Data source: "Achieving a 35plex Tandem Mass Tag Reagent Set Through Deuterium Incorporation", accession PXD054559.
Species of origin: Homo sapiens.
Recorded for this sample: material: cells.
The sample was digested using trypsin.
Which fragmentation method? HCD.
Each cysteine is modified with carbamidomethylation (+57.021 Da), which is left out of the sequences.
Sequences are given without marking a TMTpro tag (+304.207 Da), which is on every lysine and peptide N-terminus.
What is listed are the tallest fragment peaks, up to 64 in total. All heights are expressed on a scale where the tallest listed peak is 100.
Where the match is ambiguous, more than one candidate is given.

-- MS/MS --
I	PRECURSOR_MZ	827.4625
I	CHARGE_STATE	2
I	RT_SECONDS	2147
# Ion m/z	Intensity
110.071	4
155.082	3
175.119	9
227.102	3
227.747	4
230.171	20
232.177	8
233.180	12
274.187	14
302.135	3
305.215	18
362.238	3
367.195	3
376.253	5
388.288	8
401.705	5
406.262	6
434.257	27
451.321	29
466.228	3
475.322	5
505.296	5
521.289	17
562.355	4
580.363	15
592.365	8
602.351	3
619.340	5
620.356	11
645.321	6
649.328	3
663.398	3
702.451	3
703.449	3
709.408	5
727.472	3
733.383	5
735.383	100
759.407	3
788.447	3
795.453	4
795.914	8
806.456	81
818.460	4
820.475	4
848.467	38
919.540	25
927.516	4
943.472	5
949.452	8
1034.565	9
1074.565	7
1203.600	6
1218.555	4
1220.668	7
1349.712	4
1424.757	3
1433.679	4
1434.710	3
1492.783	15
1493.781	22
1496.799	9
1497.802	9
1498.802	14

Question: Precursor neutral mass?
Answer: 1652.910 Da; that is (m/z − 1.00728) times 2.

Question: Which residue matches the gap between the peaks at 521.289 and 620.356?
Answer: They sit 99.067 apart, and that matches valine (V) (residue mass 99.068).

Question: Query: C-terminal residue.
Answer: Residue: lysine (K).

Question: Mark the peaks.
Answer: 451.321: y1 +K | 580.363: y2 +E | 709.408: y3 +E | 806.456: y4 +P | 919.540: y5 +L | 1034.565: y6 +D | 1220.668: y8 +SV | 434.257: b1 +E | 521.289: b2 +S | 620.356: b3 +V | 735.383: b4 +D | 848.467: b5 +L | 1074.565: b7 +PE | 1203.600: b8 +E | 562.355: y2-18 | 788.447: y4-18 | 602.351: b3-18 | 927.516: b6-18 | 406.262: a1 | 592.365: a3 | 820.475: a5 | 818.460: precursor-18^2+ | 227.102: int PE | 302.135: int SVD | 305.215: cleaved tag

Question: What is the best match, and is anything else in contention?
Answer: ESVDLPEEK, probability 0.99

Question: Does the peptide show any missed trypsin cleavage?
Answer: The peptide contains none.

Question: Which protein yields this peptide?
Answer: Protein ELYS (AHCTF1, Q8WYP5), residues 1499 to 1507.

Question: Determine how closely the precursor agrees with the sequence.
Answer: Calc. m/z 827.4632, error -0.8 ppm.